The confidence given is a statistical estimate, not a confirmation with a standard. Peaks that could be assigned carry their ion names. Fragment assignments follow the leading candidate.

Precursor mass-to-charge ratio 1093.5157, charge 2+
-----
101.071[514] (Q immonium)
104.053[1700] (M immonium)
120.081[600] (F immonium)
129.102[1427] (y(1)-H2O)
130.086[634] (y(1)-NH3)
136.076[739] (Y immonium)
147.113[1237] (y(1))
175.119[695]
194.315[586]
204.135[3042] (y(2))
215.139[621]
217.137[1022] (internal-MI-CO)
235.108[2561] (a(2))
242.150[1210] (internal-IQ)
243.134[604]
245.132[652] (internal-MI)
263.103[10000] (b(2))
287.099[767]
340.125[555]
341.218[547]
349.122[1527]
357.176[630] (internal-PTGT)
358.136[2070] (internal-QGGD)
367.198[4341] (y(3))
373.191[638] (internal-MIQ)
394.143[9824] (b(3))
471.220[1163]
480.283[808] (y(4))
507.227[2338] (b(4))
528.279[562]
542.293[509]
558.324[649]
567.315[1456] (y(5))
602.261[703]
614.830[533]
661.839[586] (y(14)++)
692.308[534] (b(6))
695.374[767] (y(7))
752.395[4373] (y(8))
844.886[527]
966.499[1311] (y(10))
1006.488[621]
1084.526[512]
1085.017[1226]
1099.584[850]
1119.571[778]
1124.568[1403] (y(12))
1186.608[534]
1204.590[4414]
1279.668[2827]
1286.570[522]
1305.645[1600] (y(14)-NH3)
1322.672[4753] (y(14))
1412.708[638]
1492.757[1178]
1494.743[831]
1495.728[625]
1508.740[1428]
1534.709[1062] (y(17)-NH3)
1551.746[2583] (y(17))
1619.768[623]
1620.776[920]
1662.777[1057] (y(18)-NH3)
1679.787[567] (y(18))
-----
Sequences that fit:
- DFMIQGGDPTGTGR(cit)GGASIYGK | firm
Chemical formula: C93H144N26O33S; Calculated mass: 2185.0110 Da; Explained intensity: 70%; Taxon: Homo sapiens; Residues the ladder does not order: D1-F2, G7-D8, P9-T10, G11-T12, G13-R14, G16-A17

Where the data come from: Species sampled: Homo sapiens. Sample conditions: material: saliva; clinical group: healthy; fraction: 5. Digestion was done with trypsin. Fragmented using HCD.